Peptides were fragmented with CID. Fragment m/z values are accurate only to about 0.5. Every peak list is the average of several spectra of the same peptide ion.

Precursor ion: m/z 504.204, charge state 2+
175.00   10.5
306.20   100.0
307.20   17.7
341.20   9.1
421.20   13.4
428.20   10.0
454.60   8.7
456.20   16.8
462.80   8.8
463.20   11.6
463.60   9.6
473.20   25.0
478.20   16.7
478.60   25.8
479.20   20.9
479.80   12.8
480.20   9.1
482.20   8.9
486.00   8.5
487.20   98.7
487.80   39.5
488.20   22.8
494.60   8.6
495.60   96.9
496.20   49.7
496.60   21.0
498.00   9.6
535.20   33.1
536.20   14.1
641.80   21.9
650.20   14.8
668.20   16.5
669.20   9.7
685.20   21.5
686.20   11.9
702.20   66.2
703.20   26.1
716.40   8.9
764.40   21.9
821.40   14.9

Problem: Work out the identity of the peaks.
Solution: 175.00 -> y(1), 306.20 -> y(2), 341.20 -> b(3)-NH3, 421.20 -> y(3), 456.20 -> b(4)-NH3, 473.20 -> b(4), 495.60 -> precursor-H2O++, 535.20 -> y(4), 536.20 -> y(4) isotope, 650.20 -> y(5), 685.20 -> b(6)-NH3, 686.20 -> b(6)-NH3 isotope, 702.20 -> b(6), 703.20 -> b(6) isotope, 764.40 -> y(6), 821.40 -> y(7)

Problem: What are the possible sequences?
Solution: WGNDNDMR
Confidence: very strong

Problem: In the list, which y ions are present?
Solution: y1, y2, y3, y4, y5, y6 and y7.

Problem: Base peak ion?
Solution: At m/z 306.20 the ion is y(2), which denotes the last 2 residues (MR), charge 1+.

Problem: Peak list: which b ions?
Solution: b4 and b6.

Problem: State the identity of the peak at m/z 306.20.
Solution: mz=306.20; ion=y(2); description=the last 2 residues (MR), charge 1+